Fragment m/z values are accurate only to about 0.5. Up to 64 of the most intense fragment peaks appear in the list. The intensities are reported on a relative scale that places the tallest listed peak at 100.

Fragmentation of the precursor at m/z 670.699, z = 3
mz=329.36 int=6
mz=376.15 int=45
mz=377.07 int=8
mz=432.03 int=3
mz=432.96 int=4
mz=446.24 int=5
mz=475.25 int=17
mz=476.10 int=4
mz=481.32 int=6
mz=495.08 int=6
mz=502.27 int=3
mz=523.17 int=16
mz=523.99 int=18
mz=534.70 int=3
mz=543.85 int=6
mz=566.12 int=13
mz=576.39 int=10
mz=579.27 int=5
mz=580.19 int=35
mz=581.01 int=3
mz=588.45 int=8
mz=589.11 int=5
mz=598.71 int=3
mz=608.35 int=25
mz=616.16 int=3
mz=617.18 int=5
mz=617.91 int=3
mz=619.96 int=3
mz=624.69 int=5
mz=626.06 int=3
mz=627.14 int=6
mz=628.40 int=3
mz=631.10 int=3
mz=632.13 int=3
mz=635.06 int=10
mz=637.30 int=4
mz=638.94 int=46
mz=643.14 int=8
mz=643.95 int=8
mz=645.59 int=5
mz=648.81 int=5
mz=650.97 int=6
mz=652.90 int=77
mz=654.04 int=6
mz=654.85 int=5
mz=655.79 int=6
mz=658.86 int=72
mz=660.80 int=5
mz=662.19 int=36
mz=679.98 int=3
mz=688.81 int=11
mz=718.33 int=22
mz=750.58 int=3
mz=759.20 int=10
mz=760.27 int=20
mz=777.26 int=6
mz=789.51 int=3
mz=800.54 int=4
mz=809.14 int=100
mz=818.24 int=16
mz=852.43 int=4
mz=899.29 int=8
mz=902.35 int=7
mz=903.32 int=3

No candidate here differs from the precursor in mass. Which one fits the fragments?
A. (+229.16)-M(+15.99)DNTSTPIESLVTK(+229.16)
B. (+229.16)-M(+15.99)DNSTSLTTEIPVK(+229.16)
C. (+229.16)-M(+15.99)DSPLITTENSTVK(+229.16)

Candidate C. In terms of matched b and y ions, the counts are 4 for A, 4 for B and 8 for C.

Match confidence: 0.99
Matched peaks:
376.15,y(1)
475.25,y(2)
576.39,y(3)
902.35,b(6)
718.33,b(11)²⁺
818.24,b(13)²⁺
658.86,y(10)-H2O²⁺
608.35,b(9)-H2O²⁺
760.27,y(12)²⁺ or y(5)-NH3
476.10,y(2) iso1
903.32,b(6) iso1